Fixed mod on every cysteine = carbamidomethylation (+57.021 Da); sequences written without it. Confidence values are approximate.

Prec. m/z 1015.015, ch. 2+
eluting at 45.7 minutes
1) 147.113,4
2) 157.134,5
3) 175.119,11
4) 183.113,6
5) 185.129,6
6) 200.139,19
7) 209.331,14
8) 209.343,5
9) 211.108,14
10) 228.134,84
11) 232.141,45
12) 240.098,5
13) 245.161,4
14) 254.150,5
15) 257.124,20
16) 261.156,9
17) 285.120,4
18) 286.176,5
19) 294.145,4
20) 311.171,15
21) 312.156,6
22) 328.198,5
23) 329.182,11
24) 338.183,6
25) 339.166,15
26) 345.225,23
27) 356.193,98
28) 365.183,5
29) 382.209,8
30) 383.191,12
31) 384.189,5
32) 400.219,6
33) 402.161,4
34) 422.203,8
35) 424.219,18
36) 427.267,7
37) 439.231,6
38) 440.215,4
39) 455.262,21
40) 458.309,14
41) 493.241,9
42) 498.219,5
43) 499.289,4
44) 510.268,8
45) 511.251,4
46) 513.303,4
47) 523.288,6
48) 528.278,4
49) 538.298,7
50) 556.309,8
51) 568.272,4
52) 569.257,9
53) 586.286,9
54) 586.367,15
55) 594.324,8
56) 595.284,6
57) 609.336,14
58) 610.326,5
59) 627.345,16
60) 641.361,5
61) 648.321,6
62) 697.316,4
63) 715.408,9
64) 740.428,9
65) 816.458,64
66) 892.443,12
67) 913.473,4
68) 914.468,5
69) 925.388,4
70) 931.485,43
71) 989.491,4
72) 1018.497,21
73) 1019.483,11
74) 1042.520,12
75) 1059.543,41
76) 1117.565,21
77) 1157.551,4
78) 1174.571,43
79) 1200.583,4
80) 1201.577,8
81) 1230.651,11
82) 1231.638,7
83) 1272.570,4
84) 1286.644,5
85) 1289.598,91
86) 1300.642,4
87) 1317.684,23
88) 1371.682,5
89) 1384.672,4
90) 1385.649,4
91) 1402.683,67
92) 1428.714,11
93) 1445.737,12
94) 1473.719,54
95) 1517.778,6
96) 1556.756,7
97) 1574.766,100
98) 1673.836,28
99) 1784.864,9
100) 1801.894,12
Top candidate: VQQVTALDDQN(+0.98)TEQLLGR
Conf.: 99%
Close rivals: none
Modifications: deamidation on N11
Formula: C84H141N25O33
Matched intensity: 74%
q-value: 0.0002
Protein: Putative OxPP cycle protein OpcA (opcA, P73720)
Protein's organism: Synechocystis sp.
Observed mass: 2028.015 Da
Residues whose order the peaks leave open: V1-Q2
Peak identities:
- internal AL-CO, 157.134
- y1, 175.119
- internal AL, 185.129
- a2, 200.139
- b2-NH3, 211.108
- b2, 228.134
- y2, 232.141
- internal QQ, 257.124
- internal TAL, 286.176
- internal QVT-H2O, 311.171
- a3, 328.198
- internal QVT, 329.182
- b3-H2O, 338.183
- b3-NH3, 339.166
- y3, 345.225
- b3, 356.193
- internal QVTA, 400.219
- a4, 427.267
- b4, 455.262
- y4, 458.309
- b5-H2O, 538.298
- b5, 556.309
- y5, 586.367
- b6-H2O, 609.336
- b6-NH3, 610.326
- b6, 627.345
- y6, 715.408
- b7, 740.428
- y7, 816.458
- y16-H2O++, 892.443
- y8-H2O, 913.473
- y8-H2O M+1, 914.468
- y8, 931.485
- y9-NH3, 1042.520
- y9, 1059.543
- y10-NH3, 1157.551
- y10, 1174.571
- y11-NH3, 1272.570
- y11, 1289.598
- y12-H2O, 1384.672
- y12-NH3, 1385.649
- y12, 1402.683
- y13, 1473.719
- y14-H2O, 1556.756
- y14, 1574.766
- y15, 1673.836
- y16-NH3, 1784.864
- y16, 1801.894

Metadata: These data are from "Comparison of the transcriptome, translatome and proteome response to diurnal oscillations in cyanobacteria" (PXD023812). Sample organism: Synechocystis sp. PCC 6803 substr. GT-I. The peptides come from proteins digested with trypsin. Recorded with HCD fragmentation (instrument: Q Exactive HF).